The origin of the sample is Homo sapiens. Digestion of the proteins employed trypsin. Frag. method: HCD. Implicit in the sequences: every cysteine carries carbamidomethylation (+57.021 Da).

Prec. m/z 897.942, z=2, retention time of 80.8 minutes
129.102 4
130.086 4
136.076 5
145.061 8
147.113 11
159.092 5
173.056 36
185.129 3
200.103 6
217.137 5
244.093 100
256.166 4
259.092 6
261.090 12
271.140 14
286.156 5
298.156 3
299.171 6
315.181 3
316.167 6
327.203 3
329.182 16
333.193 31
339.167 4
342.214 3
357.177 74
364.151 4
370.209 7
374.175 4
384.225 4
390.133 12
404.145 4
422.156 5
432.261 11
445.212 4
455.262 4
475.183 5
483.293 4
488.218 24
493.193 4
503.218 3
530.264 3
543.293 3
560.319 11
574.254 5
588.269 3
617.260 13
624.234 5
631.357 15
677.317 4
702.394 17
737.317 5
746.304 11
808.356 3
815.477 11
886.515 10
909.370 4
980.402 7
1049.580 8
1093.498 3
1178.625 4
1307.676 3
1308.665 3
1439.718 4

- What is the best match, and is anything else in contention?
    [Carbamyl]-EALMEEYAIAAQVWK 0.99

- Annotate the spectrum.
  129.102 y1-H2O
130.086 y1-NH3
136.076 Imm-Y
145.061 a1
147.113 y1
159.092 Imm-W
173.056 b1
185.129 int AL
200.103 int AQ
244.093 b2
256.166 int AIA
259.092 int EE
261.090 int ME
271.140 int AAQ
286.156 int VW
299.171 int AQV
315.181 y2-H2O
316.167 y2-NH3
327.203 int AIAA
329.182 a3
333.193 y2
339.167 b3-H2O
357.177 b3
364.151 int EYA
370.209 int AAQV
374.175 int LME
384.225 int IAAQ
390.133 int MEE
404.145 int EEY-H2O
422.156 int EEY
432.261 y3
445.212 int ALME
488.218 b4
493.193 int EEYA
503.218 int LMEE
543.293 y4-NH3
560.319 y4
617.260 b5
631.357 y5
702.394 y6
746.304 b6
815.477 y7
886.515 y8
909.370 b7
980.402 b8
1049.580 y9
1093.498 b9
1178.625 y10

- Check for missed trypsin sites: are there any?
  It has none.

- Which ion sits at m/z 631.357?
  For m/z 631.357, the assignment is y5: the last 5 residues (AQVWK), charge 1+.

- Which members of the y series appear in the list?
  y1, y2, y3, y4, y5, y6, y7, y8, y9 and y10.